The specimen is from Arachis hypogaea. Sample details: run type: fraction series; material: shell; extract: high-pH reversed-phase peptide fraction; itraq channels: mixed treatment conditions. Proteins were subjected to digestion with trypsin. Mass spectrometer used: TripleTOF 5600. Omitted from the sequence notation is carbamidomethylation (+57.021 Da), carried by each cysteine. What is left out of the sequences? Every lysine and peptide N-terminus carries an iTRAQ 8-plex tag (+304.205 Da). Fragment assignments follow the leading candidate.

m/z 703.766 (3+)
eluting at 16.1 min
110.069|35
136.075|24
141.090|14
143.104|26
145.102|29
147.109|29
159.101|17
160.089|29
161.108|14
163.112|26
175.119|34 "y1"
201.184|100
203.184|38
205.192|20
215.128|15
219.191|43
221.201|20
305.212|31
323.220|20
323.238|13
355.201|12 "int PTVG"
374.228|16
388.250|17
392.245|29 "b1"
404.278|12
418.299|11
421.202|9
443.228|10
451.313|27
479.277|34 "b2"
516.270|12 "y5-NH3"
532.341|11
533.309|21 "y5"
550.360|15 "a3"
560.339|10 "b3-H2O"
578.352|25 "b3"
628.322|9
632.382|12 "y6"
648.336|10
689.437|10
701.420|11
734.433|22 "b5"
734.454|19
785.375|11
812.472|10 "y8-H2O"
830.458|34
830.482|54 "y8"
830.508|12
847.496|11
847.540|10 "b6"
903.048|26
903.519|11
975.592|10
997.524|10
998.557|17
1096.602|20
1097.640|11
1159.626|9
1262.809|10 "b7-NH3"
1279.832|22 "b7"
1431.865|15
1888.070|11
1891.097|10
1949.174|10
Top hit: SSVVGIKPTVGLTSR
Reliability: 99%
Alternatives: none in contention
Molecular formula: C79[13C]14H165N25[15N]2O27 | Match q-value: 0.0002 | Neutral mass: 2108.276 Da